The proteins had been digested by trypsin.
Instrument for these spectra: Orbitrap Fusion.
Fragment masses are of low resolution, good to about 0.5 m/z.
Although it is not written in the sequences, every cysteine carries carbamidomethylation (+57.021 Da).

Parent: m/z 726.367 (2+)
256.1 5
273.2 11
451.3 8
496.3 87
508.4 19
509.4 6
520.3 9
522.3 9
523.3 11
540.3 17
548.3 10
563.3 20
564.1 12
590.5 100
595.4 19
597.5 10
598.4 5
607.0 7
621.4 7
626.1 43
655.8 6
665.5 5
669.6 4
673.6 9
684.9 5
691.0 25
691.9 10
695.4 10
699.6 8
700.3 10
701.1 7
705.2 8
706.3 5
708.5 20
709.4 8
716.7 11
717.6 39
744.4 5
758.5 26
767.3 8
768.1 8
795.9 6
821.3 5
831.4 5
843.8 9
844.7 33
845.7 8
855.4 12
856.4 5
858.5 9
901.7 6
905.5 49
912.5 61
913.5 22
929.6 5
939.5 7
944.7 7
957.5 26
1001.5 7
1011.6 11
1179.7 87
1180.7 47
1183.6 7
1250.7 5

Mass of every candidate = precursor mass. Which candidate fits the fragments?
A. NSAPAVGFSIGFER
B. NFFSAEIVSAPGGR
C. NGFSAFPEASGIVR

A, i.e. NSAPAVGFSIGFER. Matches (b and y ions) = 19 for A, 4 for B and 2 for C.

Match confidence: 99%
Assigned peaks: y3 = 451.3; y4 = 508.4; y5 = 621.4; y6 = 708.5; y7 = 855.4; y8 = 912.5; y9 = 1011.6; y11 = 1179.7; y11(2+) = 590.5; y12 = 1250.7; y12(2+) = 626.1; y13(2+) = 669.6; b3 = 273.2; b6 = 540.3; b7 = 597.5; b8 = 744.4; b9 = 831.4; b10 = 944.7; b11 = 1001.5; b3-NH3 = 256.1; b6-H2O = 522.3; b6-NH3 = 523.3; parent-H2O(2+) = 717.6; y4 isotope = 509.4; b7 isotope = 598.4; y6 isotope = 709.4; y7 isotope = 856.4; y8 isotope = 913.5; y11 isotope = 1180.7